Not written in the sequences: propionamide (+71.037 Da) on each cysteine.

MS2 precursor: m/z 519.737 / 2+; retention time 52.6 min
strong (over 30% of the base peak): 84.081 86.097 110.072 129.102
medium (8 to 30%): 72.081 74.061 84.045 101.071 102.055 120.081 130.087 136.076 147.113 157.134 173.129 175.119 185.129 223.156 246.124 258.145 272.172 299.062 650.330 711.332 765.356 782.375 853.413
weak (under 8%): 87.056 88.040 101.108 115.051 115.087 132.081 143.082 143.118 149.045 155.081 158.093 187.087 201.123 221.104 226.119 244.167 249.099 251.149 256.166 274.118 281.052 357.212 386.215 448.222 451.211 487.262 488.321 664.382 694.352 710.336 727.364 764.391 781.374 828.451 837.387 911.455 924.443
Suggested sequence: SWDYTPNR (confidence 90%)
Modified residues: none
Source protein: Microtubule cross-linking factor 1 (MTCL1, Q9Y4B5)
Position in protein: 1434-1441
Organism: Homo sapiens
Observed mass: 1037.459 Da
Residues whose order the peaks leave open: S1-W2, P6-N7
Marked peaks:
ion	m/z
y1	175.119
y3	386.215
y4	487.262
y5	650.330
y6	765.356
b2	274.118
y1-NH3	158.093
a2	246.124
imm(T)	74.061
imm(N)	87.056
imm(D)	88.040
imm(Y)	136.076

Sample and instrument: Organism of origin: Homo sapiens. The sample: material: anti-Flag immunoprecipitate from whole-cell lysate; extract: Flag affinity pull-down, SDS-PAGE gel bands. For digestion, trypsin was used. Spectra were recorded on Q Exactive HF using HCD fragmentation.